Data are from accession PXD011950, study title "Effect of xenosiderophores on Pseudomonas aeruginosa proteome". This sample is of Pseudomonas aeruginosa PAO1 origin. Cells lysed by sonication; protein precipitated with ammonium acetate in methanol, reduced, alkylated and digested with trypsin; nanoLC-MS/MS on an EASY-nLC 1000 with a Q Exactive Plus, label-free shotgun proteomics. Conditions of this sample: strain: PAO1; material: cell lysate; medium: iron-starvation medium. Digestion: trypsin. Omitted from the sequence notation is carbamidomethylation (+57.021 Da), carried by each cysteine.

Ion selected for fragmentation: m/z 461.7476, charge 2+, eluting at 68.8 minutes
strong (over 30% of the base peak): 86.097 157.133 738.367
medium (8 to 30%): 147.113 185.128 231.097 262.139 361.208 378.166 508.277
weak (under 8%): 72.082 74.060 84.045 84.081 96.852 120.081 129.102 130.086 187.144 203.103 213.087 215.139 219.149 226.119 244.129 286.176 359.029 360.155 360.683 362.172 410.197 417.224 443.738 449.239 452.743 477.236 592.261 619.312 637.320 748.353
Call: ALTEFVDK [confident, 99%]
Molecular formula: C42H67N9O14
Monoisotopic mass: 921.4807 Da
Precursor error: -0.1 ppm
Explained intensity: 95%
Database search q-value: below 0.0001
Species: Pseudomonas aeruginosa
Order taken from the database: A1-L2
Marked peaks:
y1	147.11
y2	262.14
y3	361.21
y4	508.28
y5	637.32
y6	738.37
b2	185.13
b3	286.18
y1-H2O	129.10
y1-NH3	130.09
y2-H2O	244.13
y5-H2O	619.31
y6-H2O++	360.68
y7-H2O++	417.22
a2	157.13
p-H2O++	452.74
internal LT-CO	187.14
internal TE-CO	203.10
internal TE-H2O	213.09
internal LT	215.14
internal TE	231.10
internal TEF-H2O	360.16
internal FVD	362.17
internal TEF	378.17
internal TEFV	477.24
V immonium	72.08
T immonium	74.06
E-H2O immonium	84.05
K-NH3 immonium	84.08
L/I immonium	86.10
F immonium	120.08